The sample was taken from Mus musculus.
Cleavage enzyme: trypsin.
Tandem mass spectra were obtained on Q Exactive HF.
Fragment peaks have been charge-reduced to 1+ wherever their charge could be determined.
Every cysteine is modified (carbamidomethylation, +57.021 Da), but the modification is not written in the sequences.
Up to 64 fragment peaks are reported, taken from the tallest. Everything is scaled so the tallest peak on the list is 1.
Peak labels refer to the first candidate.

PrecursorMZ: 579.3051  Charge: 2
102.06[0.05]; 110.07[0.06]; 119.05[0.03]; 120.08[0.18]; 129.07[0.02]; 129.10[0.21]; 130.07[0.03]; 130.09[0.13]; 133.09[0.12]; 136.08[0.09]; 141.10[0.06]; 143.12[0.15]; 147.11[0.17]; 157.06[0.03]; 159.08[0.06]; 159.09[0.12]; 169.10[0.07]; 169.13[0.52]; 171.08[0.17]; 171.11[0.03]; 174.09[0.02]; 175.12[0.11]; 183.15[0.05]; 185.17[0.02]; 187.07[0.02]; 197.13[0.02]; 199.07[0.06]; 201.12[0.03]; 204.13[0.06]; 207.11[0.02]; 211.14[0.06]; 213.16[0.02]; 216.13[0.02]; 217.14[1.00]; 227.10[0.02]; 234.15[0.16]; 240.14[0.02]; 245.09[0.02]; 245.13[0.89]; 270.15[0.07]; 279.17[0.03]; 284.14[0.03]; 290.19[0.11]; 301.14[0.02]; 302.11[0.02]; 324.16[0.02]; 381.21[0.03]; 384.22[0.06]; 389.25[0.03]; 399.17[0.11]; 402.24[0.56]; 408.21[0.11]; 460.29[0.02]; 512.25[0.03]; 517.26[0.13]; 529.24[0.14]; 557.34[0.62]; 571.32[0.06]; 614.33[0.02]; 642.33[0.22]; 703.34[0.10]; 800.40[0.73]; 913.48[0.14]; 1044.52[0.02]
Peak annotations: no ion series assigned
Ranking: unidentified
Neutral mass: 1156.596 Da